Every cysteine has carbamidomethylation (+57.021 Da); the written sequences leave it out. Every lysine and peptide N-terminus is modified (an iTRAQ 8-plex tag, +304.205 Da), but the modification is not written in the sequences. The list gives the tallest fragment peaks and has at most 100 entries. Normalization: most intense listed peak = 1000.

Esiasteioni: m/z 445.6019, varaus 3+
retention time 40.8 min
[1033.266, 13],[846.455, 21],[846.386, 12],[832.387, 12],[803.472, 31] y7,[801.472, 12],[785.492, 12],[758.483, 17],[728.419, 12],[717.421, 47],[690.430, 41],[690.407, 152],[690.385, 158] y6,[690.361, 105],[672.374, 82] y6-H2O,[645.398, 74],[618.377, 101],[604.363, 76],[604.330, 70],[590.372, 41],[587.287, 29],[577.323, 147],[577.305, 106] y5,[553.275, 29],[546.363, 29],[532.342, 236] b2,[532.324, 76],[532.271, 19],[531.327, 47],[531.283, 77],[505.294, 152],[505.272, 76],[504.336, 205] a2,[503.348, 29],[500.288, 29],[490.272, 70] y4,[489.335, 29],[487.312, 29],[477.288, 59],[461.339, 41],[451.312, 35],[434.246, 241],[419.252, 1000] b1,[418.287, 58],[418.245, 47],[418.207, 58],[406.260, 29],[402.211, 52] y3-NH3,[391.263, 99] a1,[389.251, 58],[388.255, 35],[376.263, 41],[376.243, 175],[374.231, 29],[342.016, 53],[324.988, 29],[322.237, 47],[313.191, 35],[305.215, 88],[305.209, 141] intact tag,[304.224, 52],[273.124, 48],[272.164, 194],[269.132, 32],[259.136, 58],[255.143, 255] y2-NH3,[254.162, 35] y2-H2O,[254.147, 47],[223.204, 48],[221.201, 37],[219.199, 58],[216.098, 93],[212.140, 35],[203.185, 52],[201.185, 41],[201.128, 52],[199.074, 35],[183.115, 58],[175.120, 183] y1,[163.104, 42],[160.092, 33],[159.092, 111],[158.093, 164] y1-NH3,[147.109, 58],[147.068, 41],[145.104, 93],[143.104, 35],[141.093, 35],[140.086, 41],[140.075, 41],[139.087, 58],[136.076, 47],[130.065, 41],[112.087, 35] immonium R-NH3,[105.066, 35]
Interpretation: NLILSAFPR [fairly confident, 90%]
Precursor error: -13.9 ppm; Matched intensity: 39%; Backbone bonds with an ion: 6 of 8; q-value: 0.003; Taxon: Felis catus; Order not shown by the fragments: A6-P8

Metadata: The specimen is from Felis catus. Cats were orally infected with Toxoplasma gondii PRU cysts or given PBS, and six organs were harvested on day 7 post-infection. iTRAQ 8-plex proteomics compared infected and control cats in each organ. Cleaved with trypsin. Mass spectrometer used: TripleTOF 5600.